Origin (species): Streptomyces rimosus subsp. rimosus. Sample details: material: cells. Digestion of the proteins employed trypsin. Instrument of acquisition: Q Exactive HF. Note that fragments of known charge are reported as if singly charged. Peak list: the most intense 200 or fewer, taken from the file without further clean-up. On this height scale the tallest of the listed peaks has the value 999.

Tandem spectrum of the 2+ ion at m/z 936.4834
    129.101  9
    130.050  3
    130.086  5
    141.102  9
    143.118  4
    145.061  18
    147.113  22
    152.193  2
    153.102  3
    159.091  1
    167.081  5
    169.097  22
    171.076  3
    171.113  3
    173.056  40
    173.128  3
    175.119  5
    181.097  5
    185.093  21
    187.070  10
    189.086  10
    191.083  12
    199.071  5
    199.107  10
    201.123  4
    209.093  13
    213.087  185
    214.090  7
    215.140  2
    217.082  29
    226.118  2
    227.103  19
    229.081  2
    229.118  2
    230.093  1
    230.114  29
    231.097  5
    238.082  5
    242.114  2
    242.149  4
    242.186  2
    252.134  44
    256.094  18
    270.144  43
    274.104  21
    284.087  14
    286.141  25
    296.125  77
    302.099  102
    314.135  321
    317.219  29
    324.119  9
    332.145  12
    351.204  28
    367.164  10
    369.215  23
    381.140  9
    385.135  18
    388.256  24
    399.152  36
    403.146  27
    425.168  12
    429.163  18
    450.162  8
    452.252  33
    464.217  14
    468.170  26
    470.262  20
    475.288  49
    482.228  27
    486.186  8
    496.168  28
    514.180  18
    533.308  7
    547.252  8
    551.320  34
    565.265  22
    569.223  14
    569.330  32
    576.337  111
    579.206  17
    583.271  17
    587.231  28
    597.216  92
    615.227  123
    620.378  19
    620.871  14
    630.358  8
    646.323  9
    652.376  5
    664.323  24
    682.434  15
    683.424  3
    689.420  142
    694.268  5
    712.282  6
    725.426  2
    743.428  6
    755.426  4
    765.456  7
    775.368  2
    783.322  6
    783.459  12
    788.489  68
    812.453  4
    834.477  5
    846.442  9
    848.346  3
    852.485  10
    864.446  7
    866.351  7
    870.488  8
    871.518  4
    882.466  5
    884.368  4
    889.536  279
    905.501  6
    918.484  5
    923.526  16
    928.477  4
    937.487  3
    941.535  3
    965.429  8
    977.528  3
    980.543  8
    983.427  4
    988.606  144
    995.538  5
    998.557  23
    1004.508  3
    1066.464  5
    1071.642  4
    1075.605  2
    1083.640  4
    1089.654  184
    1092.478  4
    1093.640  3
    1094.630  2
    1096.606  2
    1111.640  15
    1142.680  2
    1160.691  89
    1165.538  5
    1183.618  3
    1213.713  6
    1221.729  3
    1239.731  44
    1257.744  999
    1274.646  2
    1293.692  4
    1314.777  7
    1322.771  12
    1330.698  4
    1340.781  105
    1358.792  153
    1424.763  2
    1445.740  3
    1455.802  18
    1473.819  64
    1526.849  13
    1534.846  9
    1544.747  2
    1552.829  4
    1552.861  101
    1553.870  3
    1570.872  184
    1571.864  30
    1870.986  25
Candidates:
1) N[+0.9840]GEPDTPATVTVITSAGIK | 98%
Calculated mass: 1870.9524 Da | Explained intensity: 84% | Backbone bonds with an ion: 16 of 18 | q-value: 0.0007 | Protein: Cupin domain protein (SRIMR7_40195, A0ABY3ZIZ9) | Observed mass: 1870.952 Da
Interpreted peaks: 147.113 y1 +K | 317.219 y3 +GI | 388.256 y4 +A | 475.288 y5 +S | 576.337 y6 +T | 689.420 y7 +I | 788.489 y8 +V | 889.536 y9 +T | 988.606 y10 +V | 1089.654 y11 +T | 1160.691 y12 +A | 1257.744 y13 +P | 1358.792 y14 +T | 1473.819 y15 +D | 1570.872 y16 +P | 173.056 b2 +N[+0.9840]G | 302.099 b3 +E | 399.152 b4 +P | 514.180 b5 +D | 615.227 b6 +T | 712.282 b7 +P | 783.322 b8 +A | 884.368 b9 +T | 983.427 b10 +V | 129.101 y1-H2O | 130.086 y1-NH3 | 242.186 y2-H2O | 871.518 y9-H2O | 1071.642 y11-H2O | 1142.680 y12-H2O | 1239.731 y13-H2O | 1340.781 y14-H2O | 1455.802 y15-H2O | 1552.861 y16-H2O | 284.087 b3-H2O | 381.140 b4-H2O | 496.168 b5-H2O | 597.216 b6-H2O | 694.268 b7-H2O | 866.351 b9-H2O | 965.429 b10-H2O | 1066.464 b11-H2O | 1165.538 b12-H2O | 145.061 a2 | 274.104 a3 | 486.186 a5 | 587.231 a6 | 141.102 int PA-CO | 143.118 int GI-CO | 169.097 int PA | 171.076 int TS-H2O | 171.113 int GI | 173.128 int TV-CO | 181.097 int TP-H2O | 185.093 int PD-CO | 187.070 int GE | 189.086 int TS | 199.071 int DT-H2O | 199.107 int TP | 201.123 int TV | 209.093 int EP-H2O | 213.087 int PD | 215.140 int IT | 217.082 int DT | 227.103 int EP | 242.149 int AGI | 252.134 int TPA-H2O | 270.144 int TPA | 296.125 int PDT-H2O | 314.135 int PDT | 369.215 int PATV | 470.262 int PATVT | 482.228 int PDTPA | 569.330 int PATVTV | 583.271 int PDTPAT | 214.090 int PD iso1 | 1553.870 y16-H2O iso1 | 1571.864 y16 iso1